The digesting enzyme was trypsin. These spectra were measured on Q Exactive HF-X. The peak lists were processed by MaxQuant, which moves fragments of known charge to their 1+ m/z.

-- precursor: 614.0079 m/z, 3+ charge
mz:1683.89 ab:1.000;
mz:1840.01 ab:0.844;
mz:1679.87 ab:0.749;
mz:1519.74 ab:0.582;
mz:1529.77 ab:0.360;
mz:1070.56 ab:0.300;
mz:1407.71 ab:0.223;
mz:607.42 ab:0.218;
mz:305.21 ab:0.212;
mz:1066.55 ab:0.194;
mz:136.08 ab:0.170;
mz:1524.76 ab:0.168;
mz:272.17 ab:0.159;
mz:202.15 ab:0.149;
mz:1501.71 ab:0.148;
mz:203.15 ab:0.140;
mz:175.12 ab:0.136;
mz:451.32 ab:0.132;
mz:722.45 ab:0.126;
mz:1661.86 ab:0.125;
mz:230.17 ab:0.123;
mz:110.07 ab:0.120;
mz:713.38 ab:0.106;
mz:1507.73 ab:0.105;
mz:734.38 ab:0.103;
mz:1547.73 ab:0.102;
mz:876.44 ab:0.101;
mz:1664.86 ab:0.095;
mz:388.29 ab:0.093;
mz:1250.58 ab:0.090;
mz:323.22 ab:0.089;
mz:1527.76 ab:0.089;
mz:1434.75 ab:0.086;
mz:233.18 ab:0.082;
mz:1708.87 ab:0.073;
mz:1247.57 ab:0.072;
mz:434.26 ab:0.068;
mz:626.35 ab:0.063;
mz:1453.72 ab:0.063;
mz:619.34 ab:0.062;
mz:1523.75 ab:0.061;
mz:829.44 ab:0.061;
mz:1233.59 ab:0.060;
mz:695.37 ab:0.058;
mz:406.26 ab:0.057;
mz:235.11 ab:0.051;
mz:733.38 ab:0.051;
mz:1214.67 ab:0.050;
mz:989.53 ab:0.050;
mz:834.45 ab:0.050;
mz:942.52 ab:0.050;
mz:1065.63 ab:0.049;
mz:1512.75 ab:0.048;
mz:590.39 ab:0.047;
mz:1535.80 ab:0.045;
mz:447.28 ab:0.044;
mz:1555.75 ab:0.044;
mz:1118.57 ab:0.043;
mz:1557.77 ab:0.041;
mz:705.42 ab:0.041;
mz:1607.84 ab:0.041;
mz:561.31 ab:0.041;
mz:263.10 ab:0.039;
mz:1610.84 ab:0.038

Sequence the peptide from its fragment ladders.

Precursor neutral mass is 1839.002 Da (m/z 614.0079, charge state 3+).

The y-ion series, read from the C-terminus, with a start of 19.018 (water plus a proton):
y1 451.32: +432.30 = K(+304.21)
y2 607.42: +156.10 = R
y3 722.45: +115.03 = D
y? 1214.67: +492.22 = a gap, left open
y? 1434.75: +220.08 = a gap that fits G + Y (order open)
From the last y ion to the intact peptide (MH+): 405.26 = T with the terminal +304.21

b ladder, read from the N-terminal end, beginning with a proton (1.007):
b1 406.26: +405.25 = T with the terminal +304.21
b3 626.35: +220.09 = a gap that fits G + Y (order open)
b4 713.38: +87.03 = S
b5 876.44: +163.06 = Y
b6 989.53: +113.09 = L/I
b7 1118.57: +129.04 = E
b8 1233.59: +115.02 = D
Spacing between the final b ion and MH+ minus water: 588.41 = a gap that fits K(+304.21) + R (order open)

So far the sequence reads (+304.21)-T[220.09]SYLEDRK(+304.21), with masses in place of the unread parts. L = Leu or Ile.

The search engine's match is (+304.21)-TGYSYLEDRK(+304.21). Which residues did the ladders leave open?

220.09 = GY (calculated 220.085)
Whole peptide: calculated 1839.002 Da, measured 1839.002.

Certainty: 0.99
Fragment matches:
m/z 136.08: imm Y
m/z 305.21: whole tag
m/z 406.26: b1
m/z 451.32: y1
m/z 590.39: y2-NH3
m/z 607.42: y2
m/z 626.35: b3
m/z 695.37: b4-H2O
m/z 705.42: y3-NH3
m/z 713.38: b4
m/z 722.45: y3
m/z 876.44: b5
m/z 989.53: b6
m/z 1118.57: b7
m/z 1214.67: y7
m/z 1233.59: b8
m/z 1434.75: y9
m/z 1840.01: p